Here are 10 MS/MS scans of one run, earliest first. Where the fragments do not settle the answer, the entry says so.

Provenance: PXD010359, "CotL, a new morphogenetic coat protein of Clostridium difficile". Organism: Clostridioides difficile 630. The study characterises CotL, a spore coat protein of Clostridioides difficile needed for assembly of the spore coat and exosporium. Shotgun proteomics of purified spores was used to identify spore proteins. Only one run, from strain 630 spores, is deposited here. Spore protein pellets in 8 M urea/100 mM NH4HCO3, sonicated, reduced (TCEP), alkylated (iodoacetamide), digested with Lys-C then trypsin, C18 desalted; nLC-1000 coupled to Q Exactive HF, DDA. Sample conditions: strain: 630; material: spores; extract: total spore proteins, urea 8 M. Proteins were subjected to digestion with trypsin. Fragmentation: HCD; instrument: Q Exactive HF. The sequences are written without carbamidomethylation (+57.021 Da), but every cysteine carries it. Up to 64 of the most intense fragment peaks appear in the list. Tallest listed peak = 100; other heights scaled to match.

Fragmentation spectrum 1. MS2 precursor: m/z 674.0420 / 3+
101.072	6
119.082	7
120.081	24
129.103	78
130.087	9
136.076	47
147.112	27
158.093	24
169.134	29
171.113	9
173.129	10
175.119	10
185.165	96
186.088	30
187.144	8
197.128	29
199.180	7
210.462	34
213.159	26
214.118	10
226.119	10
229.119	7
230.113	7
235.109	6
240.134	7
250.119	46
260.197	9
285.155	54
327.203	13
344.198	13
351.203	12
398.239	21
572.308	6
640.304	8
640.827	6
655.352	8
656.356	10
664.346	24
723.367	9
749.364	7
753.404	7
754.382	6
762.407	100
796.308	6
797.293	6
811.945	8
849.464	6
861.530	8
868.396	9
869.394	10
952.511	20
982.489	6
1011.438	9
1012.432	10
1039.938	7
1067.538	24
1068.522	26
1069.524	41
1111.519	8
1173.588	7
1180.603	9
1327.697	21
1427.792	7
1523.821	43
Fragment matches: 147.11 y1, 351.20 y3, 723.37 y6, 952.51 y8, 1067.54 y9, 1327.70 y11, 664.35 y11++, 1523.82 y13, 762.41 y13++, 811.95 y14++, 213.16 b2, 327.20 b3, 398.24 b4, 129.10 y1-H2O, 130.09 y1-NH3, 655.35 y11-H2O++, 753.40 y13-H2O++, 185.17 a2, 158.09 int NA-CO, 169.13 int VP-CO, 171.11 int AV, 186.09 int NA, 197.13 int VP, 214.12 int VN, 229.12 int ID, 285.16 int VNA, 344.20 int PVF, 572.31 int PVFID, 120.08 imm F
Candidate sequences:
#1 LVNAVPVFIDTKKEN[Deamidated]GFK (probable)
Calculated mass: 2019.1041 Da | Intensity explained: 65%

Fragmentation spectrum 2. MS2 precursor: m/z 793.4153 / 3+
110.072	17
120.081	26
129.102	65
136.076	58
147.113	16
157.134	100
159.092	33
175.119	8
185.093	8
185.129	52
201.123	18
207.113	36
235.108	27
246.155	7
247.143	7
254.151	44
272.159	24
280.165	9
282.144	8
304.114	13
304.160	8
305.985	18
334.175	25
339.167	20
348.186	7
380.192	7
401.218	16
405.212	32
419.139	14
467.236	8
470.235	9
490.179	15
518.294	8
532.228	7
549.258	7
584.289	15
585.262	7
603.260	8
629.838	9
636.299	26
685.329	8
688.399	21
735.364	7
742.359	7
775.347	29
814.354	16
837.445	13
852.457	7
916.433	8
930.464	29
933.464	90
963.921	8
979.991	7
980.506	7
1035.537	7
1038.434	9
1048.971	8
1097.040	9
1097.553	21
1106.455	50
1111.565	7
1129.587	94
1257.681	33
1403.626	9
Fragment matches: 147.11 y1, 348.19 y3, 549.26 y5, 636.30 y6, 735.36 y7, 933.46 y9, 467.24 y9++, 1129.59 y11, 1257.68 y12, 837.45 y16++, 930.46 y18++, 979.99 y19++, 1097.04 y21++, 185.13 b2, 272.16 b3, 518.29 b5, 129.10 y1-H2O, 532.23 y5-NH3, 916.43 y9-NH3, 1111.57 y11-H2O, 254.15 b3-H2O, 401.22 b4-H2O, 157.13 a2, 201.12 int LS, 207.11 int SF-CO, 235.11 int SF, 247.14 int FV, 304.11 int DST, 334.18 int SFV, 405.21 int SFVA, 419.14 int DSTD, 120.08 imm F
Candidate sequences:
#1 ALSFVADSTDIKPVPTVSNSNSK picked at isotope +1 (secure)
Calculated mass: 2376.2173 Da | Intensity explained: 65%

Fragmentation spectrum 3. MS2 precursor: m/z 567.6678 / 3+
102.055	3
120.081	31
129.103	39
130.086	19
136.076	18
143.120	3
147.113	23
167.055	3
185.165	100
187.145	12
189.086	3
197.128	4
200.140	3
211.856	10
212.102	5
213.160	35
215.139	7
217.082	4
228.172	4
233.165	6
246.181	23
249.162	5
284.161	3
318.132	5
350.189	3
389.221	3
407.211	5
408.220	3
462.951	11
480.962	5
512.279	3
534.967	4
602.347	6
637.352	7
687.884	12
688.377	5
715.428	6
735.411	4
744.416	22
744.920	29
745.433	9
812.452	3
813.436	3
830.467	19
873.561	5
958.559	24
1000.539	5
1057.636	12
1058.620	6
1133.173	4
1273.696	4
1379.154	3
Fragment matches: 147.11 y1, 246.18 y2, 602.35 y5, 715.43 y6, 830.47 y7, 958.56 y8, 1057.64 y9, 1273.70 y11, 637.35 y11++, 687.88 y12++, 744.42 y13++, 213.16 b2, 129.10 y1-H2O, 130.09 y1-NH3, 228.17 y2-H2O, 812.45 y7-H2O, 813.44 y7-NH3, 735.41 y13-H2O++, 185.17 a2, 187.15 int LT-CO, 189.09 int TS, 197.13 int LT-H2O, 215.14 int LT, 217.08 int SE, 318.13 int TSE, 102.06 imm E, 744.92 y13++ 13C
Candidate sequences:
#1 IVLTSEVKDINLEVK picked at isotope +1 (secure)
Calculated mass: 1698.9768 Da | Intensity explained: 73%

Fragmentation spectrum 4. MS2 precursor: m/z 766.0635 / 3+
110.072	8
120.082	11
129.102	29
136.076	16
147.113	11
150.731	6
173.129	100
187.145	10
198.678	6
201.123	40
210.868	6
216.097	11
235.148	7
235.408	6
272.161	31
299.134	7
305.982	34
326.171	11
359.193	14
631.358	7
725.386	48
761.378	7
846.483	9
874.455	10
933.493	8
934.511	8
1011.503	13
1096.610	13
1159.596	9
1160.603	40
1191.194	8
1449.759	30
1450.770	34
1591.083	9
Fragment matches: 147.11 y1, 359.19 y3, 761.38 y7, 874.46 y8, 1011.50 y9, 1449.76 y13, 725.39 y13++, 201.12 b2, 129.10 y1-H2O, 173.13 a2, 216.10 int NT, 326.17 int PLD, 110.07 imm H, 1450.77 y13 13C
Candidate sequences:
#1 SISENTTIPLDIHLATETPDK picked at isotope +1 (probable)
Calculated mass: 2294.1642 Da | Intensity explained: 59%

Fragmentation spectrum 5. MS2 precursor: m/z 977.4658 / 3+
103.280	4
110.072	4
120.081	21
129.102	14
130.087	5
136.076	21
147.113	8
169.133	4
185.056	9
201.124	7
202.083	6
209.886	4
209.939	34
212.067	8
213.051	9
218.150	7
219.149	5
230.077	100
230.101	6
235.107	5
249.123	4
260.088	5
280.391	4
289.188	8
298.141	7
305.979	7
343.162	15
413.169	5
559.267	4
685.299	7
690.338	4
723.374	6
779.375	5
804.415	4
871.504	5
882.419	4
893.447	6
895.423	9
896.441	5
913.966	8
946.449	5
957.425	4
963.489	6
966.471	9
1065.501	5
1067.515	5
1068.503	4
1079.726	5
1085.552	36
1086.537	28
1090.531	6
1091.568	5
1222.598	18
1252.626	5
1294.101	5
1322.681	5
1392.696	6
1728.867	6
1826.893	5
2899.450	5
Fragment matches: 147.11 y1, 218.15 y2, 289.19 y3, 1085.55 y10, 1222.60 y11, 1392.70 y13, 913.97 y17++, 963.49 y18++, 1086.54 y20++, 230.08 b2, 343.16 b3, 129.10 y1-H2O, 130.09 y1-NH3, 201.12 y2-NH3, 1068.50 y10-NH3, 723.37 y14-H2O++, 212.07 b2-H2O, 213.05 b2-NH3, 413.17 b4-NH3, 202.08 a2, 110.07 imm H, 136.08 imm Y
Candidate sequences:
#1 DNISDDVN[Deamidated]MVVYTAAVHPDNEELVAAK (uncertain)
#2 DNISDDVNMVVYTAAVHPDNEELVAAK picked at isotope +1 (outside chance)

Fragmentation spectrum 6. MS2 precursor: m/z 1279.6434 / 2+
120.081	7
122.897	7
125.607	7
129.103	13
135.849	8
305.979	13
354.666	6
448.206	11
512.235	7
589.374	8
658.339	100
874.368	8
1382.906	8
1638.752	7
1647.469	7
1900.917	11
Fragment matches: 448.21 y4, 658.34 y6, 589.37 b5, 129.10 y1-H2O, 512.24 int PIGED, 120.08 imm F
Candidate sequences:
#1 KYAILATNYGSNDLEFVPIGEDK picked at isotope +1 (outside chance)
#2 KYAILATNYGSNDLEFVPLGEDK picked at isotope +1 (outside chance)

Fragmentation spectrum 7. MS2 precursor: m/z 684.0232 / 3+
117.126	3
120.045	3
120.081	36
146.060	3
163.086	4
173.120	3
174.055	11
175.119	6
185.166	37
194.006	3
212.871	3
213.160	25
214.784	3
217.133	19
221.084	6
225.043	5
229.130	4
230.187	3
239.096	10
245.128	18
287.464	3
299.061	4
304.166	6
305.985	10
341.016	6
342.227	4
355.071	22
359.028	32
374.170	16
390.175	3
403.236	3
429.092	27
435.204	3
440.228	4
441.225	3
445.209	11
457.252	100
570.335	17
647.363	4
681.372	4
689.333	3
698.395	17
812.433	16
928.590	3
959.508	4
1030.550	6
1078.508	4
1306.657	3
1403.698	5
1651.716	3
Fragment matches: nothing assigned
Candidate sequences: unknown

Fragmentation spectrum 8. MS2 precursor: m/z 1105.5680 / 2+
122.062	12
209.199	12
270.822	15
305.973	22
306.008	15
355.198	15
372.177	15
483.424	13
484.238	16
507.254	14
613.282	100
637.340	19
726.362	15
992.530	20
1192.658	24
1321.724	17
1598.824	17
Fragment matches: 637.34 y6, 992.53 y9, 1192.66 y11, 1321.72 y12, 355.20 b4, 484.24 b5, 613.28 b6, 726.36 b7, 372.18 int LEE
Candidate sequences:
#1 [Delta:H(2)C(2)]-AGSLEELYETVELIQAAGYK (uncertain)

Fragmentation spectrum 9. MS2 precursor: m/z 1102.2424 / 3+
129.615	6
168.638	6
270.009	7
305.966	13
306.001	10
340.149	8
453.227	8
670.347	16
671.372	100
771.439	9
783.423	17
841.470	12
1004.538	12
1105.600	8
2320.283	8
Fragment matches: 671.37 y7, 841.47 y9, 1004.54 y10, 1105.60 y11, 670.35 b6, 783.42 b7, 340.15 b3-H2O, 453.23 b4-H2O
Candidate sequences:
#1 ELDIAQIPSSLPDVTAAFIDTTYAVPAGLDAK picked at isotope +2 (uncertain)

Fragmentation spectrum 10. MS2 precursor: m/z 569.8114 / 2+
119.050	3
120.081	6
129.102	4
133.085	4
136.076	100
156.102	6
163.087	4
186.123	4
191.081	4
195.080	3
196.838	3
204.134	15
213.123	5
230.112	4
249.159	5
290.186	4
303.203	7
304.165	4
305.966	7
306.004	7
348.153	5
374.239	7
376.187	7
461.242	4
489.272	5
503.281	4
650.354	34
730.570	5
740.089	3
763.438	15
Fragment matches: 204.13 y2, 303.20 y3, 374.24 y4, 503.28 y5, 650.35 y6, 763.44 y7, 213.12 b2, 376.19 b3, 489.27 b4, 129.10 y1-H2O, 186.12 y2-H2O, 348.15 int FEA, 461.24 int LFEA, 120.08 imm F, 136.08 imm Y
Candidate sequences:
#1 [Formyl]-IAYLFEAVGK (probable)
Calculated mass: 1137.6070 Da | Intensity explained: 77%